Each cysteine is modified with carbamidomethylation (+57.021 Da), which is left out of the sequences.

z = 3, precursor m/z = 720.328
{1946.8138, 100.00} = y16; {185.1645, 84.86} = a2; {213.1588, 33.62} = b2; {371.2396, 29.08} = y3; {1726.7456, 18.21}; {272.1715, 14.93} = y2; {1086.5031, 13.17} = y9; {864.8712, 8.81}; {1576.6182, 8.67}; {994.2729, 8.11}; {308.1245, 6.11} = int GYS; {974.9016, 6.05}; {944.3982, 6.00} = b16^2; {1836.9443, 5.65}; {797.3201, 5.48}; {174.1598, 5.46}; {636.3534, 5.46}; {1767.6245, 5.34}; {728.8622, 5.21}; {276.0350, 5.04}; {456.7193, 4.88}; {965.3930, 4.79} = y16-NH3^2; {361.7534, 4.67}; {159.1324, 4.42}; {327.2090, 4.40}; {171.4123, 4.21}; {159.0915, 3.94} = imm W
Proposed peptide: LVGYSWDDHDIENEDVPR
Confidence: high, 90%
PTMs: none
Theoretical neutral mass: 2157.9603 Da
Matched intensity: 73%
Bond coverage: 4 of 17
Source protein: Nucleoporin ndc-1 (npp-22, Q8I4N3)
Location: 402-419
Precursor neutral mass: 2157.962 Da

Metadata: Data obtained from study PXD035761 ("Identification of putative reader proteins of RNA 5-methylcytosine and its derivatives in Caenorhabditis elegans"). Sample origin: Caenorhabditis elegans. Conditions of this sample: material: whole worm lysate, RNA bait pulldown; time: gravid adult; medium: NGM plates with E. coli HB101. Protein digestion was performed with trypsin. The instrument used was Q Exactive. Peaks come from MaxQuant's processed lists, in which most multiply charged fragments are given as 1+.